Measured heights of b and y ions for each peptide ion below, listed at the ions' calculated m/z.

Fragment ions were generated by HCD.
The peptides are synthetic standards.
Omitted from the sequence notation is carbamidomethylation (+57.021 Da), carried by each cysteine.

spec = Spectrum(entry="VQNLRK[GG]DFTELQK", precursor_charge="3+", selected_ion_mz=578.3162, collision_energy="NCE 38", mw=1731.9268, peak_list={
    147.113: (100, "y(1)"),
    228.134: (76, "b(2)"),
    259.153: (19, "y(4) 2+"),
    275.171: (56, "y(2)"),
    342.177: (19, "b(3)"),
    388.255: (50, "y(3)"),
    517.298: (23, "y(4)"),
    618.346: (44, "y(5)"),
    696.386: (19, "y(10) 2+"),
    753.407: (86, "y(11) 2+"),
    765.414: (43, "y(6)"),
    817.436: (47, "y(12) 2+")
})

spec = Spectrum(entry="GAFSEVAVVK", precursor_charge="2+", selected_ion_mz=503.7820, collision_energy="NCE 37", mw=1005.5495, peak_list={
    129.066: (26, "b(2)"),
    147.113: (49, "y(1)"),
    246.181: (62, "y(2)"),
    276.134: (11, "b(3)"),
    345.250: (26, "y(3)"),
    416.287: (42, "y(4)"),
    515.355: (48, "y(5)"),
    644.398: (46, "y(6)"),
    731.430: (100, "y(7)"),
    878.498: (14, "y(8)")
})

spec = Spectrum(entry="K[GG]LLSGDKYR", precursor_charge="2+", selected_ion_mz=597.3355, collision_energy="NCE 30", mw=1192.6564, peak_list={
    175.119: (10, "y(1)"),
    338.182: (4, "y(2)"),
    356.229: (19, "b(2)"),
    419.725: (3, "y(7) 2+"),
    466.277: (16, "y(3)"),
    469.313: (24, "b(3)"),
    476.267: (3, "y(8) 2+"),
    556.345: (4, "b(4)"),
    581.304: (3, "y(4)"),
    638.326: (17, "y(5)"),
    725.358: (61, "y(6)"),
    728.394: (5, "b(6)"),
    838.442: (100, "y(7)"),
    951.526: (23, "y(8)")
})

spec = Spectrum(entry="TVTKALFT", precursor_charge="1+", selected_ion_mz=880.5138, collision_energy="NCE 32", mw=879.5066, peak_list={
    201.123: (30, "b(2)"),
    267.134: (4, "y(2)"),
    302.171: (17, "b(3)"),
    430.266: (25, "b(4)"),
    501.303: (100, "b(5)"),
    579.350: (17, "y(5)"),
    614.387: (62, "b(6)"),
    680.398: (14, "y(6)"),
    761.456: (26, "b(7)"),
    779.466: (3, "y(7)")
})